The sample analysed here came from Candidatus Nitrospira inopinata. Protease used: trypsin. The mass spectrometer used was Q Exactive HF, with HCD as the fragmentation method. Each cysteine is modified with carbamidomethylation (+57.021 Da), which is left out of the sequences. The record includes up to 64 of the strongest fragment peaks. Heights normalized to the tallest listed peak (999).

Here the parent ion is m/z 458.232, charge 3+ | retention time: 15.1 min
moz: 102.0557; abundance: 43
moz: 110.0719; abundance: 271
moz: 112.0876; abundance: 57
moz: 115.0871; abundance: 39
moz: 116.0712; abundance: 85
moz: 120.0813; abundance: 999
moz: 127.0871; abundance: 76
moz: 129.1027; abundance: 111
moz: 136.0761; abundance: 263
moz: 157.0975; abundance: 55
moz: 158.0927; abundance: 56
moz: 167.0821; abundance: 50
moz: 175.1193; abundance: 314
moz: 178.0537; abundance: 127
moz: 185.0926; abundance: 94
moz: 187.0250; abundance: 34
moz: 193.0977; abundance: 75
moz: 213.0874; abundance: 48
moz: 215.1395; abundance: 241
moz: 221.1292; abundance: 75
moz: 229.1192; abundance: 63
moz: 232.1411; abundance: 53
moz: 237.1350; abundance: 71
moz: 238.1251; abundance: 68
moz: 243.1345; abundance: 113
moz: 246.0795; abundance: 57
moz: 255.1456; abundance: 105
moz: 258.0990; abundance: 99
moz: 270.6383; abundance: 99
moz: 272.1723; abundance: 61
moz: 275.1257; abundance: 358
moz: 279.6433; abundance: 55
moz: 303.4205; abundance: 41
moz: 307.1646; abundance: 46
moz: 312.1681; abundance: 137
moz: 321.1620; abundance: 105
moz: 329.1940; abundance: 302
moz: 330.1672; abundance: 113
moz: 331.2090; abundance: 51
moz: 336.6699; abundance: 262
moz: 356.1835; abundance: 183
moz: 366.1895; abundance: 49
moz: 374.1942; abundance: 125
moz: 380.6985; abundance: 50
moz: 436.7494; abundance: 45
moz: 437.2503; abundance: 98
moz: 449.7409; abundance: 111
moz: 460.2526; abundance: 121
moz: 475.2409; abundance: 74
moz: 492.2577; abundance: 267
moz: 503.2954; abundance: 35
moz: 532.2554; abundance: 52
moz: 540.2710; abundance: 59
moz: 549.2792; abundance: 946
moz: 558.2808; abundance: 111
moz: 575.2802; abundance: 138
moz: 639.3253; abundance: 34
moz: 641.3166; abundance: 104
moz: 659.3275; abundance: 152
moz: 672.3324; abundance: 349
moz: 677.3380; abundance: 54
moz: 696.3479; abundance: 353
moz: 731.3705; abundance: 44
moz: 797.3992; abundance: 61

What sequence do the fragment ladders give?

Precursor record: m/z 458.232 | charge 3+ | neutral mass 1371.674 Da.

y ions, from the C-terminus, starting at water plus a proton (19.018):
y1 175.1193: +156.1015 = R
y2 272.1723: +97.0530 = P
y3 329.1940: +57.0217 = G
y4 492.2577: +163.0637 = Y
y5 549.2792: +57.0215 = G
y6 696.3479: +147.0687 = F
y7 797.3992: +101.0513 = T
Last y ion to whole peptide (MH+): 575.28 = an unassigned stretch

b series, N-terminal residue first, counted from a proton (1.007):
b2 275.1257: +274.1184 = a mass that would fit H + H
b3 374.1942: +99.0685 = V
b4 475.2409: +101.0467 = T
b6 677.3380: +202.0971 = a gap that may be A + M, or T + T (this step gives no order)

Joining the ladders at b 475.2409 and y 797.3992: 101.05 = T

The steps fix (274.1184 Da)VTTTFGYGPR, where a mass stands for residues that they leave open.

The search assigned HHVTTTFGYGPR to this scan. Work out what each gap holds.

Gap 274.1184 -> HH (274.118)
Whole peptide: calculated 1371.668 Da, measured 1371.674.

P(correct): 99%
Peak annotations:
m/z 175.12: y1
m/z 272.17: y2
m/z 329.19: y3
m/z 492.26: y4
m/z 549.28: y5
m/z 696.35: y6
m/z 797.40: y7
m/z 275.13: b2
m/z 374.19: b3
m/z 475.24: b4
m/z 238.13: b4^2+
m/z 677.34: b6
m/z 158.09: y1-NH3
m/z 255.15: y2-NH3
m/z 312.17: y3-NH3
m/z 532.26: y5-NH3
m/z 356.18: b3-H2O
m/z 229.12: b4-H2O^2+
m/z 558.28: b5-H2O
m/z 279.64: b5-H2O^2+
m/z 659.33: b6-H2O
m/z 330.17: b6-H2O^2+
m/z 237.14: internal-HV
m/z 110.07: imm. H
m/z 112.09: imm. R-NH3
m/z 120.08: imm. F
m/z 136.08: imm. Y